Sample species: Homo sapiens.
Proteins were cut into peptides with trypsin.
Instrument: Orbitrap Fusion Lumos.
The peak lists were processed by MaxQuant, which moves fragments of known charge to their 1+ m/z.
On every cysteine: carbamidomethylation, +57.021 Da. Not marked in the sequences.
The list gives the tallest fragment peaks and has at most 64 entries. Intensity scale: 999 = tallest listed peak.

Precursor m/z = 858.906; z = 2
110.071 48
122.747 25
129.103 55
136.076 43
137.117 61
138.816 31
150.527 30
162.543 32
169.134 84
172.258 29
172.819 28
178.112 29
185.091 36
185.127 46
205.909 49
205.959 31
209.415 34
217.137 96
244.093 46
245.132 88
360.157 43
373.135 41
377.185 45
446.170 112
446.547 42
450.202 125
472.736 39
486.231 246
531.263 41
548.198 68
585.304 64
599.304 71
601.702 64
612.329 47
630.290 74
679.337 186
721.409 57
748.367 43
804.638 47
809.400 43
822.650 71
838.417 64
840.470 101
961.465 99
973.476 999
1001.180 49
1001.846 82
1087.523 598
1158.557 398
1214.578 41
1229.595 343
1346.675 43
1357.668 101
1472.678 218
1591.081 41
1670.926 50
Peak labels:
136.08,imm. Y
185.13,y1
217.14,a2
244.09,internal DQ
245.13,b2
360.16,b3
446.17,internal MDQA
486.23,y3
585.30,y4
630.29,b6
679.34,y11^2
748.37,y5
973.48,y7
1087.52,y8
1158.56,y9
1229.60,y10
1357.67,y11
1472.68,y12
Call: IMDQAANPQYVWDR[Label:13C(6)15N(4)]
Estimated probability: 99%
Theoretical neutral mass: 1715.7965 Da
Bonds covered: 10 of 13
Organism: Homo sapiens
Order not shown by the fragments: I1-M2, P8-Q9, W12-D13